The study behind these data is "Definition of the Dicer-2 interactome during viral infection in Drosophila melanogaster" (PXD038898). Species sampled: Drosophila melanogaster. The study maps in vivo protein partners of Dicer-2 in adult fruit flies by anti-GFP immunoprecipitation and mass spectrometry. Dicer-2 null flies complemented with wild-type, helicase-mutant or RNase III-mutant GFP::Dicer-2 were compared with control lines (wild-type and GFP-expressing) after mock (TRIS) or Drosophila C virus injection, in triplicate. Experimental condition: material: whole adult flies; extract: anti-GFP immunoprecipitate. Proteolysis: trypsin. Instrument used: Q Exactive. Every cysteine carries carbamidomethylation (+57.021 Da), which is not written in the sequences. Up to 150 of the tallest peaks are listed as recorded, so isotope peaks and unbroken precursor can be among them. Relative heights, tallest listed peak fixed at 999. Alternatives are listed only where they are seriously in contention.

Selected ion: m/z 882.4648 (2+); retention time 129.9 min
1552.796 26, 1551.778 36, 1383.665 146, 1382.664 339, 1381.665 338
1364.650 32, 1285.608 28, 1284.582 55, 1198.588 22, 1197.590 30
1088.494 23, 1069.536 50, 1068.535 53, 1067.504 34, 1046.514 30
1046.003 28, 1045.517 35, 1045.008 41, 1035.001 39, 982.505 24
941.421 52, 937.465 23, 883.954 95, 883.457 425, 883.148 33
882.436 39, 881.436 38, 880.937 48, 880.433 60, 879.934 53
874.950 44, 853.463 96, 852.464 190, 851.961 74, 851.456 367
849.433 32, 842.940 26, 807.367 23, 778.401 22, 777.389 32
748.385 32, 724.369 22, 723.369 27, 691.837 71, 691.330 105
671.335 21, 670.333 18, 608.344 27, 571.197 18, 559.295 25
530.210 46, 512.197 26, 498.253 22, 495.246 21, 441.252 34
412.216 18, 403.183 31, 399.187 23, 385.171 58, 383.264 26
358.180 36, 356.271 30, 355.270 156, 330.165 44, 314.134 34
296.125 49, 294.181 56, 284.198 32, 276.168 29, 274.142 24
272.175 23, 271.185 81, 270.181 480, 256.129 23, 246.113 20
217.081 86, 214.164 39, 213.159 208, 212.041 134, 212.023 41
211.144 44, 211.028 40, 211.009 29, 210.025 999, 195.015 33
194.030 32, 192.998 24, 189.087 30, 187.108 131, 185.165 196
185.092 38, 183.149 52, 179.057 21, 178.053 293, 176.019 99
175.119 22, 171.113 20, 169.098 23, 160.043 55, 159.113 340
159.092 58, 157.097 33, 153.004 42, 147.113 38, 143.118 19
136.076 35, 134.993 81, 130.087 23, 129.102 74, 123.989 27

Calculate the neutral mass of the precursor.
Evaluating 2 × (m/z − 1.00728) gives 1762.915 Da.

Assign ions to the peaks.
147.11 = y1 +K; 294.18 = y2 +F; 441.25 = y3 +F; 1068.54 = y9; 1197.59 = y10 +E; 1381.67 = y12 +PS; 691.33 = y12++; 1551.78 = y14 +GL; 213.16 = b2 +VI; 270.18 = b3 +G; 383.26 = b4 +L; 129.10 = y1-H2O; 130.09 = y1-NH3; 276.17 = y2-H2O; 1364.65 = y12-NH3; 185.17 = a2; 355.27 = a4; 284.20 = int IGL; 296.13 = int PSE-H2O; 314.13 = int PSE; 412.22 = int PSNI; 530.21 = int PSESE; 214.16 = b2 13C; 271.19 = b3 13C; 356.27 = a4 13C; 691.84 = y12++ 13C; 1069.54 = y9 13C; 1198.59 = y10 13C; 1382.66 = y12 13C; 1383.67 = y12 13C2

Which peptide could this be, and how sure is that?
VIGLPSESEPSNIFFK, 99%

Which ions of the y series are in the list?
y1, y2, y3, y9, y10, y12 and y14.

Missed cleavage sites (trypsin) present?
None were missed.